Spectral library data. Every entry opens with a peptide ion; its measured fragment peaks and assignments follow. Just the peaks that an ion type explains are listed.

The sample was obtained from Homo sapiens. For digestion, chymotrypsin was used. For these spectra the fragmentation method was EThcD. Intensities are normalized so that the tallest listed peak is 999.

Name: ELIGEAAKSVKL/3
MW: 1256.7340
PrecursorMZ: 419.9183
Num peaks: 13
413.916 189 precursor-H2O^3
430.267 385 c4
451.770 493 y9^2
556.844 292 z11^2
558.374 508 z5
559.310 596 c5
572.341 999 c11^2
700.449 590 z7
701.384 568 c7
829.485 981 c8
916.511 275 c9
1015.579 417 c10
1113.688 187 z11+H
Match confidence: 99%

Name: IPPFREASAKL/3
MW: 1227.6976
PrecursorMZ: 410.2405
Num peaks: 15
315.216 170 z3
325.224 110 c3
372.546 143 y10^3
402.248 320 z4
472.293 690 c4
473.286 661 z5
509.789 259 y9^2
557.823 974 c10^2
628.394 711 c5
757.437 890 c6
758.433 999 z7
828.474 622 c7
905.499 153 z8
915.506 522 c8
986.543 758 c9
Match confidence: 99%